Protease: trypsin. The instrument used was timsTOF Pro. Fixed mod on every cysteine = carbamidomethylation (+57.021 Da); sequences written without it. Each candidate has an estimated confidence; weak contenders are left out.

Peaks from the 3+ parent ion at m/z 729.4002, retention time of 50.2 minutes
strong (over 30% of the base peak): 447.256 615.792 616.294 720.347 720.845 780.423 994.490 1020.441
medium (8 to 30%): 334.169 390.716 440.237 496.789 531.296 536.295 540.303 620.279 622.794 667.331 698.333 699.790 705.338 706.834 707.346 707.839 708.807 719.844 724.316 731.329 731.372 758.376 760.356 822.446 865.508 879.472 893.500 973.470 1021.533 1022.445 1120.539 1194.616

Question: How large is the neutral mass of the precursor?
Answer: 2185.179 Da. Working: subtract the proton mass 1.00728 from the m/z, then multiply by 3.

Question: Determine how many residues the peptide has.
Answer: A total of 19 residues.

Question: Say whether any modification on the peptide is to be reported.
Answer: No, none to report.

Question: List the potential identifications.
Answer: LREHMIIVSLDGPDHNVIK
Estimated confidence: 0.99
Also possible: none close

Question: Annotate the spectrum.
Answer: b5 2+ at 334.17, b6 2+ at 390.72, y8 2+ at 440.24, b7 2+ at 447.26, b8 2+ at 496.79, b9-H2O 2+ at 531.30, b4 at 536.30, b9 2+ at 540.30, b5 at 667.33, b6 at 780.42, y7 at 822.45, a7 at 865.51, y8 at 879.47, b7 at 893.50, y9 at 994.49, y11 at 1194.62

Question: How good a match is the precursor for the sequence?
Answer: Compared with the calculated m/z (729.3965), the error amounts to +5.0 ppm.